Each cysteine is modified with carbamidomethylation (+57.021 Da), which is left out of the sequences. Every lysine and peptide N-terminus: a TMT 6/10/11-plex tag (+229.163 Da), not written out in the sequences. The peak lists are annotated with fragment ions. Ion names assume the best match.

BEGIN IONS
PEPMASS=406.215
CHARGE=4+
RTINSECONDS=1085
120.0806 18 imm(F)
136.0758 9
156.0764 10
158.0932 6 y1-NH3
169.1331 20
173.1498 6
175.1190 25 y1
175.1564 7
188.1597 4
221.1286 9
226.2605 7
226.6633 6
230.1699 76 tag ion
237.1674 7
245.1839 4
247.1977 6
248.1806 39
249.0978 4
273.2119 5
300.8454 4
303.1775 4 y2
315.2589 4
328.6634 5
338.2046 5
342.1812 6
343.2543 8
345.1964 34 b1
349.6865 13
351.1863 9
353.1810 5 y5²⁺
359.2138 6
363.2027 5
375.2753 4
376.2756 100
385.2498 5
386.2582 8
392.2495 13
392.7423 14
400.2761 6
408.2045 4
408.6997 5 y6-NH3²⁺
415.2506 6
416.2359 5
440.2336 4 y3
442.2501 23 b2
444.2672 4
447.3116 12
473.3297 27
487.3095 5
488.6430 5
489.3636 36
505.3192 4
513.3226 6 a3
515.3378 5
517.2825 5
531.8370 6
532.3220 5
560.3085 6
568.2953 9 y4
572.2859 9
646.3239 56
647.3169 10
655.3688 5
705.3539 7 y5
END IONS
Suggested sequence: DPVTFQHQHQR, firm, 99%
Backbone bonds with an ion: 7 of 10
Source protein: Large subunit GTPase 1 homolog (LSG1, Q9H089)
Position in protein: 554-564
Species: Homo sapiens
Order taken from the database: V3-Q6

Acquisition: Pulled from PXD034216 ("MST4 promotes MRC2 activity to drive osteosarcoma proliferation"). This sample is of Homo sapiens origin. Recorded for this sample: strain: SaOS-2; material: osteosarcoma cells; tmt mix: MST4 overexpression and empty vector control, three replicates each. The protease used was trypsin. The peptide ions were fragmented by HCD; the mass spectrometer was Orbitrap Fusion.